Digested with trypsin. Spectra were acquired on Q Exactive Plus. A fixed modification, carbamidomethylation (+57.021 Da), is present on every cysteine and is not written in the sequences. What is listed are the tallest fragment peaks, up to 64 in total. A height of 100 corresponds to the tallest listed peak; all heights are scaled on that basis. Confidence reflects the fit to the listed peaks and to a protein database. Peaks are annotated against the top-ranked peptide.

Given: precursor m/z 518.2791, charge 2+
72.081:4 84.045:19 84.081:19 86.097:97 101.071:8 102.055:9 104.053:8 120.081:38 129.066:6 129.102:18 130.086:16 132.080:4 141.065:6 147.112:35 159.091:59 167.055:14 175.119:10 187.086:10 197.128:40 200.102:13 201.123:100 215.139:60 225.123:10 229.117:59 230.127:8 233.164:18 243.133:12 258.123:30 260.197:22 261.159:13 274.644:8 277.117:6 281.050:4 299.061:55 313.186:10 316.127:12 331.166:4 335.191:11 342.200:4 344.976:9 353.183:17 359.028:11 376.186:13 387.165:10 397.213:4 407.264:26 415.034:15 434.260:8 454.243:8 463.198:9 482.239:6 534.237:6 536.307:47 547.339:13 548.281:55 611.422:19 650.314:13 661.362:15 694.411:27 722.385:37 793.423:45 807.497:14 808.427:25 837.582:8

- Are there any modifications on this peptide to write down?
  Negative.

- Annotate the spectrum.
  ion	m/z
immonium E-18	84.045
immonium K-17	84.081
immonium L/I	86.097
a1	102.055
immonium F	120.081
y1-18	129.102
y1-17	130.086
y1	147.112
immonium W	159.091
a2	215.139
b2-18	225.123
internal-AW-28	230.127
internal-FL-28	233.164
b2	243.133
internal-AW	258.123
y2	260.197
internal-FL	261.159
internal-EF	277.117
internal-WE	316.127
y5-17^2	353.183
internal-AWE	387.165
y6^2	397.213
y3	407.264
internal-WEF	463.198
b4-18	482.239
internal-AWEF	534.237
y4	536.307
y5	722.385
y6	793.423

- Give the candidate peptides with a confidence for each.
  ELAWEFLK, confident

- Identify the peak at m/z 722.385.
  The signal at m/z 722.385 corresponds to y5, namely the last 5 residues (WEFLK), charge 1+.